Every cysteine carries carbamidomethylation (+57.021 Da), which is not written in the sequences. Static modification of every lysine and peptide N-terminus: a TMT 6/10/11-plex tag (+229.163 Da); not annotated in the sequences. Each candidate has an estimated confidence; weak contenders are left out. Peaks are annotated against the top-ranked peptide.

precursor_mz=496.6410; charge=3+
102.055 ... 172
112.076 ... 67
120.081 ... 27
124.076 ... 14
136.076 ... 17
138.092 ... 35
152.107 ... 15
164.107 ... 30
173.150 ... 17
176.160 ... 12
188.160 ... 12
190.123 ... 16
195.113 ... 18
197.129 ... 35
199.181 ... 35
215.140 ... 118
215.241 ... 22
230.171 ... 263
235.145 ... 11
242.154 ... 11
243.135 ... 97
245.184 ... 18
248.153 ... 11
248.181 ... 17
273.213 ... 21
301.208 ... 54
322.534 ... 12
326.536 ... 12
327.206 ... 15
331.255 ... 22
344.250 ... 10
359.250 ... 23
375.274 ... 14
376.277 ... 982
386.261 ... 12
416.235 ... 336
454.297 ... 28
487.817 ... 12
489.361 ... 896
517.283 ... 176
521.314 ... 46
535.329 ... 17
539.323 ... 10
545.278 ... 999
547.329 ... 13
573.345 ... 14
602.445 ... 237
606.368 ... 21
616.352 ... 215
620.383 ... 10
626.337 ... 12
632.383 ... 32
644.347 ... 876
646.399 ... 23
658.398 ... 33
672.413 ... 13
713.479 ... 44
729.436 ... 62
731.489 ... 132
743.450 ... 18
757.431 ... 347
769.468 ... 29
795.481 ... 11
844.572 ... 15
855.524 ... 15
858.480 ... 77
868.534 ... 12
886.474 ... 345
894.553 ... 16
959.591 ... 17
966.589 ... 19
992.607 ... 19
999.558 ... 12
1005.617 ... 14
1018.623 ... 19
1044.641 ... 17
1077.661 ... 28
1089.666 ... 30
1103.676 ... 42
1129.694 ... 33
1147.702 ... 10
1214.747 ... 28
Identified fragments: {"376.28": "y1 +K", "489.36": "y2 +L", "245.18": "y2^2+", "602.45": "y3 +I", "731.49": "y4 +E", "844.57": "y5 +L", "301.21": "b1 +A", "416.24": "b2 +D", "545.28": "b3 +E", "644.35": "b4 +V", "757.43": "b5 +L", "886.47": "b6 +E", "999.56": "b7 +I", "359.25": "y1-NH3", "713.48": "y4-H2O", "626.34": "b4-H2O", "273.21": "a1", "517.28": "a3", "616.35": "a4", "729.44": "a5", "858.48": "a6", "215.14": "int LE-CO", "243.14": "int LE", "102.06": "E immonium", "230.17": "intact tag"}
Top candidate: ADEVLEILK
ID confidence: very high
Modifications: only the fixed ones | Molecular formula: C62[13C]8H120N12[15N]2O20 | Theoretical neutral mass: 1486.9012 Da | Precursor error: -0.0 ppm | Matched intensity: 85% | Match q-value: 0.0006 | Protein: U5 small nuclear ribonucleoprotein 200 kDa helicase (SNRNP200, O75643) | Taxon: Homo sapiens

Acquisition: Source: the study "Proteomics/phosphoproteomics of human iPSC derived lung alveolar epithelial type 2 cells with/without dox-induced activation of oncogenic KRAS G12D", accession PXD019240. The sample was taken from Homo sapiens. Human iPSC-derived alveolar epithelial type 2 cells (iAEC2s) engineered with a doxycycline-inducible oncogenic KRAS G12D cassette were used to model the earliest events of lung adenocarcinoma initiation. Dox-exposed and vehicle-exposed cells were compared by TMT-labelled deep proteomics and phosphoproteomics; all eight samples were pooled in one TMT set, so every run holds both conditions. Sample conditions: strain: iPSC line with NKX2-1 GFP and SFTPC tdTomato reporters; material: iPSC-derived alveolar epithelial type 2 cells; genotype: doxycycline-inducible KRAS G12D in AAVS1; extract: whole proteome; tmt mix: doxycycline vs vehicle. Proteins were digested with trypsin. Acquisition instrument: Q Exactive HF-X. Processing: isotope clusters collapsed and converted to charge 1; other peaks left as measured.